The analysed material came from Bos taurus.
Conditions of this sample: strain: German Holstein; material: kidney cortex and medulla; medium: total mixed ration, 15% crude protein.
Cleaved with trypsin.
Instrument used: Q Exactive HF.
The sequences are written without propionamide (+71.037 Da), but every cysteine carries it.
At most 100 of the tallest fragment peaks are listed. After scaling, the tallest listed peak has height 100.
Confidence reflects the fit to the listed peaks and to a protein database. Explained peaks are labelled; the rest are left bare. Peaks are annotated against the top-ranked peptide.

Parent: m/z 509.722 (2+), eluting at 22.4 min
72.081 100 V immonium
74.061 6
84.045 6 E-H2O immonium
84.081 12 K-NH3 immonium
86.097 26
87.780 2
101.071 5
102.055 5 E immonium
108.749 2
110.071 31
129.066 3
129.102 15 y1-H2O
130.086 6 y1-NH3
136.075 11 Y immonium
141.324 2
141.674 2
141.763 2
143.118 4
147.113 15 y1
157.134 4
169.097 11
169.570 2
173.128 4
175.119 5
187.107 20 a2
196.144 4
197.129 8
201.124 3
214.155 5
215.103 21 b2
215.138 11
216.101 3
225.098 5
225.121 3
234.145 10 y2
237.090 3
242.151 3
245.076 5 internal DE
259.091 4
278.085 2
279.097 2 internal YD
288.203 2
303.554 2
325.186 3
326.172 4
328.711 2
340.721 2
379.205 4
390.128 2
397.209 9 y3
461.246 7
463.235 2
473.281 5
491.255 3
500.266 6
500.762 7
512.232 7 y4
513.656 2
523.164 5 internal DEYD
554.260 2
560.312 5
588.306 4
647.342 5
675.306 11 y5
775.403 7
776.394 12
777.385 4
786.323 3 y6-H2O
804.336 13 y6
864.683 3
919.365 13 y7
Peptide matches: {"VDEYDYSK": 0.99}
Modified residues: none | Matched intensity: 52% | Bonds covered: 7 of 7 | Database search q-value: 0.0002